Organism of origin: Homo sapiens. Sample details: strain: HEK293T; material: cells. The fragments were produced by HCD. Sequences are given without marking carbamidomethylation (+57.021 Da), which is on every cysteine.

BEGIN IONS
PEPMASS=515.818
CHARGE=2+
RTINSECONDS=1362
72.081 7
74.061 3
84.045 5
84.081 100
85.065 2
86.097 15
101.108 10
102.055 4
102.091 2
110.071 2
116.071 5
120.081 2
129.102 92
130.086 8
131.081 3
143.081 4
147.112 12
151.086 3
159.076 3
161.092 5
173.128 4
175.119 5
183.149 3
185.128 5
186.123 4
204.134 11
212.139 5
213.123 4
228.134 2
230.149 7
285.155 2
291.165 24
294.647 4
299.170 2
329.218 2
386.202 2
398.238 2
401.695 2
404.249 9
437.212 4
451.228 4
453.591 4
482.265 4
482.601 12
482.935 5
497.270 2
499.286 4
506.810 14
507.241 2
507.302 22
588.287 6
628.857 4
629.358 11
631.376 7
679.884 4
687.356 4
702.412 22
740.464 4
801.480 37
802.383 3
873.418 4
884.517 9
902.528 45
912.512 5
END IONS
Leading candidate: KTVANLLSGK - confident, 99%
Chemical formula: C45H83N13O14 | Calculated monoisotopic mass: 1029.6182 Da | Explained intensity: 77% | Cleavages seen: 8 of 9
Annotation: imm. V 72.081 | imm. T 74.061 | imm. K-NH3 84.081 | imm. L/I 86.097 | a1 101.108 | y1-H2O 129.102 | y1-NH3 130.086 | y1 147.112 | y2-H2O 186.123 | y2 204.134 | b2-H2O 212.139 | b2-NH3 213.123 | NL internal 228.134 | b2 230.149 | VAN internal 285.155 | y3 291.165 | ANL internal 299.170 | b3 329.218 | TVAN internal 386.202 | VANL internal 398.238 | y4 404.249 | b5-NH3 497.270 | precursor-H2O++ 506.810 | precursor-NH3++ 507.302 | y6 631.376 | y7 702.412 | b7 740.464 | y8 801.480 | b9 884.517 | y9 902.528